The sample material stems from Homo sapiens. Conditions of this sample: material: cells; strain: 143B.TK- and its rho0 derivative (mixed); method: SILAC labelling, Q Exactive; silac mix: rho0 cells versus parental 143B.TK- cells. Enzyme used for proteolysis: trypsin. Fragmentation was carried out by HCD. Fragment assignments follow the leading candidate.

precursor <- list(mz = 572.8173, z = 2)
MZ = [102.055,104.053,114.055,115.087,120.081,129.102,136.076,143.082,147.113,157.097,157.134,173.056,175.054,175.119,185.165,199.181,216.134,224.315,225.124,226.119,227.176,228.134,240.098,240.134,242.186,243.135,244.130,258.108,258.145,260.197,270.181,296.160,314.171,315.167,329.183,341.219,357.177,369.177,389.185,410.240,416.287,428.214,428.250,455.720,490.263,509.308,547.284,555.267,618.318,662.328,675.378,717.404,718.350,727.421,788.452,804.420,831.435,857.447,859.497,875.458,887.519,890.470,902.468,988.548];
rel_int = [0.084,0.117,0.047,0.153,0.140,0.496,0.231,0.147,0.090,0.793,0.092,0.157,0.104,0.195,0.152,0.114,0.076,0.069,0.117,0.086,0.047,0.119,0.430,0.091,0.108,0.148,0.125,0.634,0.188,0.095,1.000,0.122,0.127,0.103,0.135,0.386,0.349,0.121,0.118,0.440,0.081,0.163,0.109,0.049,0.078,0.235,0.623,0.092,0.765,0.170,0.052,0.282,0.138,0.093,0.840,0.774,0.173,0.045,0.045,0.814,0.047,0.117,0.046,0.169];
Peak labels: 175.12 is y1 +R; 490.26 is y4 +SVE; 547.28 is y5 +G; 618.32 is y6 +A; 804.42 is y8 +SV; 875.46 is y9 +A; 988.55 is y10 +I; 157.10 is b1 +[Carbamyl]-L; 270.18 is b2 +I; 341.22 is b3 +A; 428.25 is b4 +S; 857.45 is y9-H2O; 410.24 is b4-H2O; 509.31 is b5-H2O; 129.10 is a1; 242.19 is a2; 226.12 is int GSV-H2O; 228.13 is int VAG; 240.13 is int ASV-H2O; 244.13 is int GSV; 258.15 is int ASV; 315.17 is int SVAG; 329.18 is int ASVA; 102.06 is imm. E
Proposed peptide: [Carbamyl]-LIASVAGSVER
Posterior probability: 90%
Mods: carbamylation on the N-terminus | Formula: C48H85N15O17 | Mass error: -4.1 ppm | Source protein: Exosome complex component RRP4 (EXOSC2, Q13868) | Species: Homo sapiens | Order not shown by the fragments: S8-E10